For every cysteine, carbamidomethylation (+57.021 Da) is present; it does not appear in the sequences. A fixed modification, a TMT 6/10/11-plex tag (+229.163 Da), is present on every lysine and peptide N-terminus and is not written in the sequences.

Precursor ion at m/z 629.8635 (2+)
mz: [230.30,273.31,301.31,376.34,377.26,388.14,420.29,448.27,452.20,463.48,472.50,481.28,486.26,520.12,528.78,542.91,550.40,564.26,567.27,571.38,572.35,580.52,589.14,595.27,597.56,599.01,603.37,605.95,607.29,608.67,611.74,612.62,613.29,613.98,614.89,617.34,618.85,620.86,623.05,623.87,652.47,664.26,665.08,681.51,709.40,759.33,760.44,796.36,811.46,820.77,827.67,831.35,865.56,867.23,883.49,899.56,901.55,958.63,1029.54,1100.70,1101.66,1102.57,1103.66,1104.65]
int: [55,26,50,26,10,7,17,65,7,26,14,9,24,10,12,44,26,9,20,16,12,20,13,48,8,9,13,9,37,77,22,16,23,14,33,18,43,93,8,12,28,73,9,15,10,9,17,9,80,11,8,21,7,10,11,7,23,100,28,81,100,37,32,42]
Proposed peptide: AFFGGSSK
Est. probability: 0.99
PTMs: only the fixed ones
Elemental formula: C53[13C]8H93N11[15N]2O15
Precursor error: +0.1 ppm
Matched intensity: 44%
Precursor neutral mass: 1257.712 Da
Order not fixed by the main ion series: none
Fragment assignments: 273.31 a1, 301.31 b1, 376.34 y1, 377.26 y1+i, 420.29 a2, 448.27 b2, 463.48 y2, 550.40 y3, 567.27 a3, 595.27 b3, 607.29 y4, 620.86 precursor-H2O^2, 652.47 b4, 664.26 y5, 665.08 y5+i, 709.40 b5, 796.36 b6, 811.46 y6, 865.56 b7-H2O, 883.49 b7, 958.63 y7

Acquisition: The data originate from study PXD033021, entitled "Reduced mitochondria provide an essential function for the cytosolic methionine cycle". Sample origin: Paratrimastix pyriformis. The sample: material: cells; tmt channels: differential centrifugation subcellular fractions (LOPIT). The enzyme used for digestion was trypsin. Fragmentation by CID; spectra measured on Orbitrap Fusion. The fragment scans are low resolution (about ±0.5 m/z).